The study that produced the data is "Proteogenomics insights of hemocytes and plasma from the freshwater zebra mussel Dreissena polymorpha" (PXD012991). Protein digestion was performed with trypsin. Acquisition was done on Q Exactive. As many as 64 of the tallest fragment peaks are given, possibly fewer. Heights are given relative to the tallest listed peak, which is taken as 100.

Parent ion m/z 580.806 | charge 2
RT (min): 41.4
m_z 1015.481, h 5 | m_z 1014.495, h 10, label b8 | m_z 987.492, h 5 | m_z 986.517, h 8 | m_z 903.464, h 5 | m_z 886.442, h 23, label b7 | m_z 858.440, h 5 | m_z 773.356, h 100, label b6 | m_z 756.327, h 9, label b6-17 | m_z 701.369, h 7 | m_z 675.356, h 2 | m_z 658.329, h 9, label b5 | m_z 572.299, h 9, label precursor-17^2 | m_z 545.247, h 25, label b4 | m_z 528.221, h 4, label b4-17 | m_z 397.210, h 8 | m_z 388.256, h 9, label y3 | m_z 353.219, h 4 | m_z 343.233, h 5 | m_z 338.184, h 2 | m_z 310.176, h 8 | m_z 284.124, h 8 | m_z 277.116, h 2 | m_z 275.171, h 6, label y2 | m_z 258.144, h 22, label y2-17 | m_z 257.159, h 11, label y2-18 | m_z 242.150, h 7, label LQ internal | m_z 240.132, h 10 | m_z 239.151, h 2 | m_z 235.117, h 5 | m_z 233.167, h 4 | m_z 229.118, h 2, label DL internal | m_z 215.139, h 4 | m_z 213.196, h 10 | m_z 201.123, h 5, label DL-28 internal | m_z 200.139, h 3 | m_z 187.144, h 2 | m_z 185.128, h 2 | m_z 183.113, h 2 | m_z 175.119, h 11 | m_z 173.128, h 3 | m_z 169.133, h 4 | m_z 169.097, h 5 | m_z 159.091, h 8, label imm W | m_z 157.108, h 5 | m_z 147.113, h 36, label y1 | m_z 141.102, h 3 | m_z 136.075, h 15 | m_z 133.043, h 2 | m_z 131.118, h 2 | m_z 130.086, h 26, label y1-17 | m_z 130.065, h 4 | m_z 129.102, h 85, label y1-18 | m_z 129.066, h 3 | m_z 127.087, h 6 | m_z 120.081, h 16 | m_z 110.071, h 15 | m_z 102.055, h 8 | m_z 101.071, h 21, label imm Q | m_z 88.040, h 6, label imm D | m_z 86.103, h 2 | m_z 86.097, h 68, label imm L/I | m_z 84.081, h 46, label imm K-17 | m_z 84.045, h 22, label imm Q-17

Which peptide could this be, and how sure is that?
* RWSDLDLQK	high, 99%

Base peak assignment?
That peak, m/z 773.356, is b6: the first 6 residues (RWSDLD), charge 1+.

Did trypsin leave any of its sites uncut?
It contains 1, located after R1.

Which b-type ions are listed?
b4, b5, b6, b7 and b8.